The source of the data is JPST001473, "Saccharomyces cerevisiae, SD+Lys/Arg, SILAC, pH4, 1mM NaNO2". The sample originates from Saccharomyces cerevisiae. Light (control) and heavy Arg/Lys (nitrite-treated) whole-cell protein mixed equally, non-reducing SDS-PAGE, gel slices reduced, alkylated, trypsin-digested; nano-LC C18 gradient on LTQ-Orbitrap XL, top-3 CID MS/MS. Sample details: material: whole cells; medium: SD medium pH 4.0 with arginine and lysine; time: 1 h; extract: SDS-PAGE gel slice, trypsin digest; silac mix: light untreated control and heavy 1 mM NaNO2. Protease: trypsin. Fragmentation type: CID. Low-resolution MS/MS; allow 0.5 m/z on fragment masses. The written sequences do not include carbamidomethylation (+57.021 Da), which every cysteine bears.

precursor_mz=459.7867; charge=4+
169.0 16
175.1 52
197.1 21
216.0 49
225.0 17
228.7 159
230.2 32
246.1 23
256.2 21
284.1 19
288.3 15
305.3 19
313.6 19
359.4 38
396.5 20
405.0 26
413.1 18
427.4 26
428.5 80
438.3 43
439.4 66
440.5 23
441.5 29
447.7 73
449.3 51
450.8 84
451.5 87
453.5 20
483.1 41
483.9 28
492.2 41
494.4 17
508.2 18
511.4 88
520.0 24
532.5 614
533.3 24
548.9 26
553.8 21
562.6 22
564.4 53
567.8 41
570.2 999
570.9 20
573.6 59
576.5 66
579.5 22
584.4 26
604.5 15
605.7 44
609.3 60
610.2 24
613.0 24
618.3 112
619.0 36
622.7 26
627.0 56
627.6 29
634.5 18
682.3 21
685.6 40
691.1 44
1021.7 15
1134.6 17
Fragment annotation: y1 (175.1), y4(2+) (228.7), b4(2+) (256.2), y3 (359.4), b7(2+) (427.4), y8(2+) (428.5), y4-H2O (438.3), y4-NH3 (439.4), y4-NH3+i (440.5), y9(2+) (492.2), b4 (511.4), b9(2+) (520.0), y14(3+) (532.5), y15(3+) (570.2), b10(2+) (576.5), y5 (584.4), b11-H2O(2+) or b11-NH3(2+) (618.3), b11(2+) (627.0), y6 (685.6), b12(2+) (691.1)
ID: KILRDNIQGITKPAIR, 0.99
PTMs: none
Elemental formula: C81H146N26O22
Monoisotopic mass: 1835.1105 Da
Bond coverage: 11 of 15
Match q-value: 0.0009
Source protein: Histone H4 (HHF1, P02309)
Residues: 21-36
Species: Saccharomyces cerevisiae
Observed mass: 1835.118 Da